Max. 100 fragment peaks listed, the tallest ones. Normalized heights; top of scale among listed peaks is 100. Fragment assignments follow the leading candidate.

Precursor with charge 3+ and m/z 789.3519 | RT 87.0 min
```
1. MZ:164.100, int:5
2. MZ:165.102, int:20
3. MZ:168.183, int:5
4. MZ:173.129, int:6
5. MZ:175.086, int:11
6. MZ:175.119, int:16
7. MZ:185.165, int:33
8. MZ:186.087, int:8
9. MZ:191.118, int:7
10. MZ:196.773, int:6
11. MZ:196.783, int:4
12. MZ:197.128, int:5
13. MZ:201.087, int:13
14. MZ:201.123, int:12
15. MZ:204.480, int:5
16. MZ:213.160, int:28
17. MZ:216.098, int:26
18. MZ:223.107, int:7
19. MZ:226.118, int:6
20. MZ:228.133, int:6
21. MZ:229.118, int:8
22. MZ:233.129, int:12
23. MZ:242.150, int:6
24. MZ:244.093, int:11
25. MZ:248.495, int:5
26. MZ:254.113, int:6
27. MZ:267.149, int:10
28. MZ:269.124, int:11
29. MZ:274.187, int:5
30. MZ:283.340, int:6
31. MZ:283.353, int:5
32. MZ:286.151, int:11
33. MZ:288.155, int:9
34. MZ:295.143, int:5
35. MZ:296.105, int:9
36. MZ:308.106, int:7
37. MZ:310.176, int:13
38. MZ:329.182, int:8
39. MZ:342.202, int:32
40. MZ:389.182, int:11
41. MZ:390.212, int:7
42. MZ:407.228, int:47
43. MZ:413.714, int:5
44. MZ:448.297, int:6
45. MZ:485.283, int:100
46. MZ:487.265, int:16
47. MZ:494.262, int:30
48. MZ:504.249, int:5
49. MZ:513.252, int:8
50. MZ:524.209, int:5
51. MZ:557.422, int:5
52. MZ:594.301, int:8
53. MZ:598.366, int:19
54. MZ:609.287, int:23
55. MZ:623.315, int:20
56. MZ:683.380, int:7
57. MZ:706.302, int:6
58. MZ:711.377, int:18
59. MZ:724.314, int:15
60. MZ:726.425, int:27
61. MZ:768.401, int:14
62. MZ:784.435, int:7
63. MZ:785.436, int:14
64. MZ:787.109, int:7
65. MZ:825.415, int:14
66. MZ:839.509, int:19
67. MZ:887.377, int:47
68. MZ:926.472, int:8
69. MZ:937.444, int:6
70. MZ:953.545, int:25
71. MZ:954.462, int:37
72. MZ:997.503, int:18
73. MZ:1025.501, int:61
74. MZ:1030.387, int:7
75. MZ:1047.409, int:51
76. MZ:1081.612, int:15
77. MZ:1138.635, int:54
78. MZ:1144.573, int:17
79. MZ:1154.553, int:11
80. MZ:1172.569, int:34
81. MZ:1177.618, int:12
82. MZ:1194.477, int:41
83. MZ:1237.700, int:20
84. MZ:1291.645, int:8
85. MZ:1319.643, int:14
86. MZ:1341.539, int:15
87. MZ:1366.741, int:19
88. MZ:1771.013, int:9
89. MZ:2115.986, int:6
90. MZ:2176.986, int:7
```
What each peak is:
310.176  y2+ +YK
407.228  y3+ +P
494.262  y4+ +S
609.287  y5+ +D
724.314  y6+ +D
887.377  y7+ +Y
1047.409  y8+ +C(cam)
524.209  y8++
1194.477  y9+ +F
1341.539  y10+ +F
286.151  b2+ +ER
711.377  b6+
768.401  b7+ +G
825.415  b8+ +G
954.462  b9+ +E
1025.501  b10+ +A
513.252  b10++
1172.569  b11+ +F
1319.643  b12+ +F
706.302  y6-H2O+
1030.387  y8-NH3+
269.124  b2-NH3+
594.301  b5-H2O+
937.444  b9-NH3+
504.249  b10-H2O++
1154.553  b11-H2O+
683.380  a6+
926.472  a9+
997.503  a10+
1144.573  a11+
1291.645  a12+
244.093  internal GGE
329.182  internal QTV
Call: ERPQTVGGEAFFC(cam)YDDSPYK
Chance of being right: 99%
Theoretical neutral mass: 2365.0321 Da; Explained intensity: 45%
Probable second peptide in the scan: IVEVGQNLQIPGGVR (2+), giving y1+ 175.119, b2+ 213.160, y2+ 274.187, b3+ 342.202, y5+ 485.283, y6+ 598.366, y7+ 726.425, y8+ 839.509, y10+ 1081.612, y11+ 1138.635, y12+ 1237.700, y13+ 1366.741

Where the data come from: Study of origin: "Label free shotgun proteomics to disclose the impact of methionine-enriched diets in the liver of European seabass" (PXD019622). The sample analysed here came from Dicentrarchus labrax. The digestion used trypsin. Instrument | Q Exactive.